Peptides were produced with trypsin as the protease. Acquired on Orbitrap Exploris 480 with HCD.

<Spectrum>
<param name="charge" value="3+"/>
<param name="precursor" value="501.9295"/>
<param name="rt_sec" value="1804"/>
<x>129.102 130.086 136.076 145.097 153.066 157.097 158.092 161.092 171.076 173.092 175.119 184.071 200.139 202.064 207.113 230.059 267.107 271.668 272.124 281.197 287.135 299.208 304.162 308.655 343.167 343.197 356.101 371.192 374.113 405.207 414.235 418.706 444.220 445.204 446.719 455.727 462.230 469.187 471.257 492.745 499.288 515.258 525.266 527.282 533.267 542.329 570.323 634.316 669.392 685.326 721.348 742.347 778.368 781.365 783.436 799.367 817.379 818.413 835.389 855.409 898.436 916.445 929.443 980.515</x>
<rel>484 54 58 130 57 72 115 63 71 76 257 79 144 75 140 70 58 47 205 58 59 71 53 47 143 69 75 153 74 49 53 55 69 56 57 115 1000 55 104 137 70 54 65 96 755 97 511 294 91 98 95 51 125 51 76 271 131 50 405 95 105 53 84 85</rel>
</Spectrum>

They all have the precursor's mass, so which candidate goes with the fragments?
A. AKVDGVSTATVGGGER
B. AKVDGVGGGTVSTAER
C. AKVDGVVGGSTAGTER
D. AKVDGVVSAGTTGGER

C

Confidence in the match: 0.99
Peak labels:
- 462.23: y4
- 533.27: y5
- 570.32: b6
- 129.10: GV-CO internal
- 835.39: y9
- 634.32: y6
- 175.12: y1
- 272.12: VDG internal
- 371.19: VDGV internal
- 200.14: b2
- 817.38: y9-H2O
- 145.10: TA-CO internal
- 778.37: y8
- 158.09: y1-NH3
- 471.26: b5
- 542.33: a6
- 721.35: y7
- 669.39: b7
- 173.09: TA internal
- 783.44: b9
- 157.10: GV internal
- 299.21: b3
- 343.20: KVD internal
- 444.22: y4-H2O
- 287.14: y2-NH3
- 281.20: b3-H2O
- 445.20: y4-NH3
- 515.26: y5-H2O
- 414.24: b4
- 304.16: y2
- 916.45: y10-H2O
- 405.21: y3
- 308.66: y6-H2O^2